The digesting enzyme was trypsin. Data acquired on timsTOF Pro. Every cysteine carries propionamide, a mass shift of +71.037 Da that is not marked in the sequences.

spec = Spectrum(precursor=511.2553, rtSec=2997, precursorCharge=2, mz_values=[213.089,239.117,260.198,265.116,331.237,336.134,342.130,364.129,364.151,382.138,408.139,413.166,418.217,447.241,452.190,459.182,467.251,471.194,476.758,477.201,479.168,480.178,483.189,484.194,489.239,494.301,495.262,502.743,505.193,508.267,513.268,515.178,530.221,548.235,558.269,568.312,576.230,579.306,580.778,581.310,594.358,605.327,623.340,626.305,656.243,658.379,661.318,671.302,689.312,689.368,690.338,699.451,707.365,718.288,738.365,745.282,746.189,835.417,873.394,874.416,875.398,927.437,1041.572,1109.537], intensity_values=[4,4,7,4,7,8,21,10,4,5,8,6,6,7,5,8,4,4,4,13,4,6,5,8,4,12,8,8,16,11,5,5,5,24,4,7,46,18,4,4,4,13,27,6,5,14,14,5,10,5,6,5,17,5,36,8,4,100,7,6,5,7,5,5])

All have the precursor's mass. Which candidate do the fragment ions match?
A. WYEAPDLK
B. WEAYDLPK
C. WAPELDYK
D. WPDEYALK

Candidate D.

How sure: 99%
Annotated peaks: {"260.198": "y2", "331.237": "y3", "342.130": "int(PDE)", "364.151": "int(EYA)", "418.217": "y7^2", "494.301": "y4", "502.743": "prec-NH3^2", "505.193": "int(PDEY)", "576.230": "int(PDEYA)", "605.327": "y5-H2O", "623.340": "y5", "738.365": "y6", "835.417": "y7", "875.398": "b7"}